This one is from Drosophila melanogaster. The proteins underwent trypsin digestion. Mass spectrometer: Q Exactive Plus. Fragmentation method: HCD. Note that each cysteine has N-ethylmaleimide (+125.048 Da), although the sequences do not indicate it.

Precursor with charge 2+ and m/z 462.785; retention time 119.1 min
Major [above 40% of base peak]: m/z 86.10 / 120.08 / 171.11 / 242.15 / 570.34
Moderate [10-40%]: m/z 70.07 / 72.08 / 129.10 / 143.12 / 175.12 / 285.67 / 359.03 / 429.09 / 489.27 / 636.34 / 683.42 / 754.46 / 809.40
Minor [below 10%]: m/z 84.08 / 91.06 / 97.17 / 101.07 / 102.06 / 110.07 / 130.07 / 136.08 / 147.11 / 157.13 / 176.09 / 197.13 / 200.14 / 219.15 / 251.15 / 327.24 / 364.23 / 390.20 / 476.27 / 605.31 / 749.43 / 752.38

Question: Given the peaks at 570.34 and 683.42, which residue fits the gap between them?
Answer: Between the peaks lies a gap of 113.08, matching leucine or isoleucine (L/I), for which the residue mass is 113.08.

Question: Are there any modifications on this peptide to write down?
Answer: No, none to report.

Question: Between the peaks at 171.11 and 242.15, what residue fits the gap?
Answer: Gap: 71.04 | Match: alanine (A) | Residue mass: 71.04

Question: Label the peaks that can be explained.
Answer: y1 at 175.12; y5 at 570.34; y5^2 at 285.67; y6 at 683.42; y7 at 754.46; b2 at 171.11; b3 at 242.15; a2 at 143.12; P immonium at 70.07; L/I immonium at 86.10

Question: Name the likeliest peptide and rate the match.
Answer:
- GLALPLNAR (98%)
Apparently also in the isolation window: LHLLGSGAFVNEK [z=3] - y1 at 147.11; b2 at 251.15; b3 at 364.23; y3 at 390.20; y4 at 489.27; y5 at 636.34; b8 at 749.43